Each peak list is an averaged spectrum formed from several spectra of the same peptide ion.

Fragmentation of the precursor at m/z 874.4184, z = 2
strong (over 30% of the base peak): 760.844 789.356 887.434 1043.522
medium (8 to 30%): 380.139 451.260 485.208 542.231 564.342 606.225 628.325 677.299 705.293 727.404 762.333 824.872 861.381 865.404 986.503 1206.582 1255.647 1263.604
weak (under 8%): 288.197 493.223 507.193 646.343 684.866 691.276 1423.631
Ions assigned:
288.197: y2
451.260: y3
564.342: y4
727.404: y5
887.434: y6
986.503: y7
1043.522: y8
1206.582: y9
1263.604: y10
1423.631: y11
760.844: y12(2+)
789.356: y13(2+)
824.872: y14(2+)
485.208: b5
542.231: b6
705.293: b7
861.381: b9
677.299: a7
865.404: prec-H2O(2+)
Candidate: VAGPC(+57.02)GYGVC(+57.02)YLYLR (99%)
Mods: carbamidomethylation on C5 and carbamidomethylation on C10
Elemental formula: C79H118N20O21S2
Calculated monoisotopic mass: 1746.8222 Da
Intensity explained: 83%
Order taken from the database: L14-R15

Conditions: Sampled organism(s): Zea mays. Fragmentation method: CID.